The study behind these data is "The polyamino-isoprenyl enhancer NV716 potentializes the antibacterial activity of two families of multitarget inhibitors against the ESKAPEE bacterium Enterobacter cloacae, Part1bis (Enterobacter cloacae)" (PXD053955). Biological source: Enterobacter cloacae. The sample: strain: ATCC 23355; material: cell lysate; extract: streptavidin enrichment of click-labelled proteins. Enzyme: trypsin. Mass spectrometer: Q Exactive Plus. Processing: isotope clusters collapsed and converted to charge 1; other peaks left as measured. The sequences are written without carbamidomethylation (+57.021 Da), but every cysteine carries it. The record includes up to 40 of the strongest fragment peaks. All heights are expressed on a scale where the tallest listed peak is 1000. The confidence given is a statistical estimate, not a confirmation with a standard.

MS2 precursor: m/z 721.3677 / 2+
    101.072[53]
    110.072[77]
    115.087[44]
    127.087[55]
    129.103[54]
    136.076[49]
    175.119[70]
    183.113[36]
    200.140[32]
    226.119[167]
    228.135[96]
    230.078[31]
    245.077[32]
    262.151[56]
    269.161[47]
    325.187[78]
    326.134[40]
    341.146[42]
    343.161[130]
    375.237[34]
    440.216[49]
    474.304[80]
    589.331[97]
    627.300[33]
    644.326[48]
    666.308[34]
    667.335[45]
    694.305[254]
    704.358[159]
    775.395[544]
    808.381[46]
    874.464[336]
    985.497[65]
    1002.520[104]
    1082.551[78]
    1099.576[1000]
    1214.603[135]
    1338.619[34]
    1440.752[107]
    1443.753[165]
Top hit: INDPQVADDVISR
Estimated confidence: confident
PTMs: none | Elemental formula: C60H100N18O23 | Theoretical neutral mass: 1440.7209 Da | Precursor error: -0.0 ppm | Bond coverage: 11 of 12 | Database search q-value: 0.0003 | Neutral mass: 1440.721 Da | Order not shown by the fragments: I1-N2
Assigned peaks: Imm-Q at 101.072, y1 at 175.119, a2 at 200.140, internal-PQ at 226.119, b2 at 228.135, internal-ND at 230.078, y2 at 262.151, internal-PQV at 325.187, b3-NH3 at 326.134, internal-DPQ at 341.146, b3 at 343.161, y3 at 375.237, b4 at 440.216, y4 at 474.304, y5 at 589.331, b6 at 667.335, y6 at 704.358, y7 at 775.395, y8 at 874.464, y9-NH3 at 985.497, y9 at 1002.520, y10-NH3 at 1082.551, y10 at 1099.576, y11 at 1214.603